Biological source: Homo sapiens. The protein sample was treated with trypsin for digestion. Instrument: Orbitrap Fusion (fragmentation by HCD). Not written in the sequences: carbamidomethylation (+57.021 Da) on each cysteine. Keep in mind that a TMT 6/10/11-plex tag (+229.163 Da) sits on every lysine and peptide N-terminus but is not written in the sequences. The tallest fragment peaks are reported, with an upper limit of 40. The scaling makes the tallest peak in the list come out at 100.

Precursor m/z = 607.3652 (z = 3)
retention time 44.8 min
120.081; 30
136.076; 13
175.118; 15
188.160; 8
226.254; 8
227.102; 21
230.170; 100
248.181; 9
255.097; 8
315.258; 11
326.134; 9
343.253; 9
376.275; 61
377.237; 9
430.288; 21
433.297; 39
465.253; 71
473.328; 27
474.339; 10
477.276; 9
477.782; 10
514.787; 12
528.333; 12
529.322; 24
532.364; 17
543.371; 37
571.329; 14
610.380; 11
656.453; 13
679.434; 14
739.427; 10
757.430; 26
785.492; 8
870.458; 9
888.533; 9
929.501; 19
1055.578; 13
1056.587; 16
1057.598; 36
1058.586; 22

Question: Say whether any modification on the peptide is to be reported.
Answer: Negative.

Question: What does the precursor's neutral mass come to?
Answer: 1819.074 Da. Working: subtract the proton mass 1.00728 from the m/z, then multiply by 3.

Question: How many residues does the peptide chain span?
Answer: 13 residues.

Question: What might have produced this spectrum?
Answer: RNSLGGDVLFVGK (99%)

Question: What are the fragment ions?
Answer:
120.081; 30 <F immonium>
136.076; 13 <unassigned>
175.118; 15 <unassigned>
188.160; 8 <unassigned>
226.254; 8 <unassigned>
227.102; 21 <unassigned>
230.170; 100 <cleaved tag>
248.181; 9 <unassigned>
255.097; 8 <unassigned>
315.258; 11 <unassigned>
326.134; 9 <unassigned>
343.253; 9 <unassigned>
376.275; 61 <y1>
377.237; 9 <unassigned>
430.288; 21 <unassigned>
433.297; 39 <y2>
465.253; 71 <b7^2+>
473.328; 27 <unassigned>
474.339; 10 <unassigned>
477.276; 9 <unassigned>
477.782; 10 <unassigned>
514.787; 12 <b8^2+>
528.333; 12 <unassigned>
529.322; 24 <unassigned>
532.364; 17 <y3>
543.371; 37 <unassigned>
571.329; 14 <b9^2+>
610.380; 11 <unassigned>
656.453; 13 <unassigned>
679.434; 14 <y4>
739.427; 10 <unassigned>
757.430; 26 <unassigned>
785.492; 8 <unassigned>
870.458; 9 <unassigned>
888.533; 9 <unassigned>
929.501; 19 <b7>
1055.578; 13 <unassigned>
1056.587; 16 <unassigned>
1057.598; 36 <unassigned>
1058.586; 22 <unassigned>

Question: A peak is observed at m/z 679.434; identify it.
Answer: m/z 679.434 is labelled y4, which refers to the last 4 residues (FVGK), charge 1+.

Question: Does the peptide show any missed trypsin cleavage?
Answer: Total missed: 1 (after R1).

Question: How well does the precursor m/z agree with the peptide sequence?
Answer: m/z (calc) = 607.3647; error = +0.9 ppm.